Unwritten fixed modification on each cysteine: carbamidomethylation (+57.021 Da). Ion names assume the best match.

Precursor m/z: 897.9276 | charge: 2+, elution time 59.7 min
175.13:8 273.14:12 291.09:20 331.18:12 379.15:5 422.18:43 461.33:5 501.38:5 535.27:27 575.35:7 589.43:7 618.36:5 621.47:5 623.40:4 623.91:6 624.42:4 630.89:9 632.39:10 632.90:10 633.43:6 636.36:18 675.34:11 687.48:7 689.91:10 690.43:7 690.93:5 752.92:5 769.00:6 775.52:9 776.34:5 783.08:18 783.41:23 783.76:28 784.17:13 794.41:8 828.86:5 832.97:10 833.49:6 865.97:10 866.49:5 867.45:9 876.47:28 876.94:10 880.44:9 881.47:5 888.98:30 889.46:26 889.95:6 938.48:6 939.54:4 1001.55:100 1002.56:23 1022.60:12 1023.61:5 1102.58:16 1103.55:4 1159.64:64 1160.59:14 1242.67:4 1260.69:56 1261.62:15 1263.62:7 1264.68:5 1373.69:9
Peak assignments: y9 at 1001.55 | y11 at 1159.64 | y12 at 1260.69 | b3 at 422.18 | p-18^2 at 888.98 | b4 at 535.27 | y9 13C at 1002.56 | b2 at 291.09 | b5 at 636.36 | y10 at 1102.58 | y12 13C at 1261.62 | y11 13C at 1160.59 | b2-18 at 273.14 | b6-18 at 675.34 | y15^2 at 832.97 | y13 at 1373.69 | y7 at 775.52 | y12^2 at 630.89 | y1 at 175.13 | b7 at 794.41 | y13^2 at 687.48 | y5 at 589.43 | y4 at 461.33 | b5-18 at 618.36 | y9^2 at 501.38 | y14^2 at 752.92 | y12-18 at 1242.67 | y10 13C at 1103.55
Candidate: [Carbamyl]-SCMLTGTPESVQSAKR - 0.90
Mods: carbamylation on the N-terminus
Chemical formula: C71H123N23O27S2
Monoisotopic mass: 1793.8400 Da
Matched intensity: 62%
Protein: Far upstream element-binding protein 1 (FUBP1, Q96AE4)
Species: Homo sapiens

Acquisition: The sample was prepared from Homo sapiens. Digestion was done with trypsin. Spectra were recorded on Orbitrap Fusion Lumos using HCD fragmentation. Fragment m/z values are accurate only to about 0.5.